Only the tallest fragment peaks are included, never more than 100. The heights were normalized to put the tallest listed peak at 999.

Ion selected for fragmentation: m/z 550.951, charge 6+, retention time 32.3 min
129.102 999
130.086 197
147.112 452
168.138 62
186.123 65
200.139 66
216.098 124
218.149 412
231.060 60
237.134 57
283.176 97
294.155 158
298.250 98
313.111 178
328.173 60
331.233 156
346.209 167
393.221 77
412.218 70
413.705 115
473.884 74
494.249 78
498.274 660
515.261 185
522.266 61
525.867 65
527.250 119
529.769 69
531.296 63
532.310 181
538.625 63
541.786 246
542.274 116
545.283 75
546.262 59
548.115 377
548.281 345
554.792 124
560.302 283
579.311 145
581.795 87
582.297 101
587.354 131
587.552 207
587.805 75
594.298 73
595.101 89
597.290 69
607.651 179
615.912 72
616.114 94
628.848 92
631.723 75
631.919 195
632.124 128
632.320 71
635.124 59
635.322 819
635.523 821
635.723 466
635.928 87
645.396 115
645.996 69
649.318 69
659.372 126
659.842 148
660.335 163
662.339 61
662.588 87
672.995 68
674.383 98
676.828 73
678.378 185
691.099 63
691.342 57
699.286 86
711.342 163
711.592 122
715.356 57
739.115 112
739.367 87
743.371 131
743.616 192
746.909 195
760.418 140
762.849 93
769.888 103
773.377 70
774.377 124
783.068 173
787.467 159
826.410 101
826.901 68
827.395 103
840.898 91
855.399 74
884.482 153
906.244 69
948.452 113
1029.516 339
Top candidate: KPGKEDGNKPGKEDGN(deam)GVHVVKPGDTVNDIAK
Assignment confidence: 0.85
Close rivals: none found
Modified residues: deamidation on N16; Monoisotopic mass: 3299.6746 Da; Matched intensity: 46%; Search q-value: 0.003; Protein match: Immunoglobulin G-binding protein A (spa, P38507); Position in protein: 397-428; Species: Staphylococcus aureus; Order not fixed by the main ion series: K1-G3, K4-D6, G7-N8, P10-G11, K12-E13, G15-N16, P23-D25, N28-D29
Labelled peaks: 129.102 y1-H2O, 130.086 y1-NH3, 147.112 y1, 200.139 y2-H2O, 218.149 y2, 283.176 b3, 294.155 int(GVH), 328.173 b6(2+), 331.233 y3, 393.221 int(GVHV), 412.218 int(PGKE), 413.705 b8(2+), 494.249 b14(3+), 498.274 y14(3+), 515.261 y10(2+), 531.296 y15(3+), 548.115 parent-NH3(6+), 548.281 parent-NH3(6+)+i, 554.792 b11(2+), 560.302 y5, 579.311 y11(2+), 607.651 y18(3+), 628.848 y12(2+), 645.996 y19(3+), 649.318 b19(3+), 659.372 y6, 678.378 y13(2+), 715.356 b21(3+), 746.909 y14(2+), 760.418 y7, 783.068 y23(3+), 826.410 b8, 826.901 b16(2+), 827.395 b16(2+)+i, 855.399 b17(2+), 1029.516 y10

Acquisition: The peptides result from digestion with trypsin. Fragmentation = HCD.